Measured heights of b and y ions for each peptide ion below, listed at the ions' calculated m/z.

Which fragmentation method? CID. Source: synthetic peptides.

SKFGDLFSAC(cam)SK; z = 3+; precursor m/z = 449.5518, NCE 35
147.113 13 y1
182.105 1 b3(2+)
216.134 15 b2
233.110 4 y4(2+)
234.145 2 y2
268.129 1 b5(2+)
276.626 26 y5(2+)
324.671 13 b6(2+)
350.160 36 y6(2+)
363.203 7 b3
394.175 10 y3
398.205 67 b7(2+)
406.702 7 y7(2+)
420.224 2 b4
441.721 16 b8(2+)
464.216 2 y8(2+)
465.213 20 y4
477.240 5 b9(2+)
492.726 1 y9(2+)
535.251 9 b5
552.245 100 y5
557.255 13 b10(2+)
566.261 15 y10(2+)
600.771 6 b11(2+)
630.308 4 y11(2+)
648.335 20 b6
699.313 11 y6
795.404 13 b7
812.397 1 y7
882.436 1 b8
953.473 1 b9
984.445 1 y9

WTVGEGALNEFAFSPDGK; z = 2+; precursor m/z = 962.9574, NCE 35
288.134 2 b2
319.161 3 y3
387.203 2 b3
416.214 56 y4
444.224 3 b4
499.235 1 y9(2+)
503.246 99 y5
556.256 4 y10(2+)
573.267 10 b5
630.288 4 b6
648.317 1 y12(2+)
650.314 54 y6
676.828 1 y13(2+)
701.325 7 b7
721.352 55 y7
769.860 11 y15(2+)
814.409 13 b8
868.420 50 y8
869.918 21 y17(2+)
928.452 8 b9
997.463 29 y9
1057.495 15 b10
1111.505 95 y10
1204.563 16 b11
1224.589 67 y11
1275.600 17 b12
1295.627 30 y12
1352.648 100 y13
1422.669 42 b13
1481.691 17 y14
1509.701 28 b14
1538.712 65 y15
1606.754 1 b15
1637.781 16 y16
1721.781 16 b16
1738.828 1 y17
1778.802 2 b17

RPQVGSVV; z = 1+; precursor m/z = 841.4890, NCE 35
254.161 21 b2
304.187 1 y3
361.208 1 y4
382.220 5 b3
460.277 6 y5
481.288 5 b4
538.310 6 b5
588.335 3 y6
625.342 17 b6
685.388 35 y7
724.410 100 b7

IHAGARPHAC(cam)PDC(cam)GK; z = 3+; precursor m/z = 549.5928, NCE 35
161.597 1 b3(2+)
190.108 1 b4(2+)
204.134 1 y2
240.100 1 y4(2+)
251.150 17 b2
303.677 1 b6(2+)
322.187 5 b3
364.165 8 y3
368.641 1 y6(2+)
379.209 1 b4
404.160 1 y7(2+)
420.733 1 b8(2+)
450.246 1 b5
456.252 1 b9(2+)
479.192 1 y4
521.216 1 y9(2+)
536.267 3 b10(2+)
576.245 2 y5
599.266 1 y10(2+)
606.347 1 b6
634.785 2 y11(2+)
642.307 10 b12(2+)
663.296 22 y12(2+)
698.814 100 y13(2+)
722.322 1 b13(2+)
736.275 1 y6
750.833 2 b14(2+)
767.344 1 y14(2+)
807.312 1 y7
840.459 1 b8
911.496 1 b9
944.371 1 y8
1041.424 1 y9
1071.526 1 b10
1268.562 1 y11

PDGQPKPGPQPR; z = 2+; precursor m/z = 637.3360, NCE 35
213.087 2 b2
270.108 2 b3
272.172 3 y2
312.161 1 b6(2+)
326.182 1 y6(2+)
360.687 1 b7(2+)
389.198 1 b8(2+)
390.230 1 y7(2+)
398.167 14 b4
400.230 1 y3
438.756 11 y8(2+)
495.220 2 b5
497.283 2 y4
501.754 1 b10(2+)
502.785 1 y9(2+)
531.296 100 y10(2+)
550.280 1 b11(2+)
554.305 3 y5
588.810 9 y11(2+)
623.315 10 b6
651.357 49 y6
720.367 1 b7
777.389 1 b8
779.452 3 y7
874.442 1 b9
876.505 51 y8
1002.500 4 b10
1004.564 1 y9
1061.585 1 y10
1099.553 1 b11
1176.612 1 y11

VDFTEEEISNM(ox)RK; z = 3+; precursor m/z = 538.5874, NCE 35
152.111 1 y2(2+)
215.103 7 b2
282.650 1 y4(2+)
303.214 1 y2
326.166 1 y5(2+)
362.171 1 b3
382.708 1 y6(2+)
447.229 1 y7(2+)
450.249 1 y3
463.219 1 b4
511.750 2 y8(2+)
564.292 1 y4
576.272 12 y9(2+)
592.261 1 b5
626.796 10 y10(2+)
651.324 1 y5
700.330 100 y11(2+)
721.304 1 b6
734.325 1 b12(2+)
757.843 33 y12(2+)
764.408 1 y6
850.346 1 b7
893.451 1 y7
963.431 1 b8

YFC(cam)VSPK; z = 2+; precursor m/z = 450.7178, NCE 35
147.113 1 y1
244.166 5 y2
295.652 1 y5(2+)
311.139 22 b2
331.198 11 y3
369.186 2 y6(2+)
430.266 15 y4
471.170 10 b3
570.238 3 b4
590.297 100 y5
657.270 2 b5
737.365 13 y6
754.323 1 b6

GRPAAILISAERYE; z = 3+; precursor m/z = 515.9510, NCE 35
148.060 2 y1
214.130 1 b2
227.132 2 b5(2+)
283.674 2 b6(2+)
298.637 1 y4(2+)
311.124 12 y2
311.183 12 b3
334.156 2 y5(2+)
340.216 28 b7(2+)
377.672 14 y6(2+)
382.220 1 b4
396.758 99 b8(2+)
434.214 20 y7(2+)
440.274 65 b9(2+)
453.257 3 b5
467.225 74 y3
475.793 19 b10(2+)
490.756 6 y8(2+)
540.314 17 b11(2+)
547.298 1 y9(2+)
566.341 11 b6
596.267 56 y4
618.335 37 y11(2+)
618.365 37 b12(2+)
666.862 1 y12(2+)
667.305 37 y5
679.425 32 b7
699.896 100 b13(2+)
754.337 58 y6
792.509 7 b8
867.421 9 y7
879.541 1 b9
950.578 1 b10
980.505 1 y8

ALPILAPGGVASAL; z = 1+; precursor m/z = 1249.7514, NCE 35
361.208 1 y4
395.265 1 b4
460.277 1 y5
508.349 2 b5
517.298 1 y6
574.320 1 y7
579.386 8 b6
671.372 100 y8
676.439 1 b7
733.461 2 b8
742.409 24 y9
790.482 4 b9
855.493 12 y10
889.551 30 b10
960.588 20 b11
968.578 1 y11
1047.620 25 b12
1065.630 65 y12
1118.657 74 b13
1178.714 1 y13

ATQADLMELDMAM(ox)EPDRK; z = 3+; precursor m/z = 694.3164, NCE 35
209.624 1 y3(2+)
258.150 1 y4(2+)
301.151 2 b3
303.214 3 y2
372.188 4 b4
396.189 1 y6(2+)
418.241 1 y3
431.708 1 y7(2+)
487.215 2 b5
497.228 4 y8(2+)
515.294 2 y4
554.742 3 y9(2+)
600.299 4 b6
611.284 7 y10(2+)
644.336 2 y5
675.805 12 y11(2+)
731.339 3 b7
741.325 28 y12(2+)
791.372 2 y6
797.867 15 y13(2+)
855.381 47 y14(2+)
860.382 1 b8
862.409 1 y7
890.899 89 y15(2+)
954.929 100 y16(2+)
973.466 1 b9
993.449 1 y8
1005.452 2 y17(2+)
1088.493 1 b10
1108.476 1 y9
1219.533 1 b11
1221.560 1 y10
1290.570 1 b12
1437.606 1 b13
1566.648 1 b14

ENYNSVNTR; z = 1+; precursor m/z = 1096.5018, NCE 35
390.210 2 y3
407.156 1 b3
489.278 4 y4
521.199 1 b4
576.310 8 y5
608.231 3 b5
690.353 8 y6
707.299 3 b6
821.342 1 b7
853.416 10 y7
922.390 1 b8
967.459 100 y8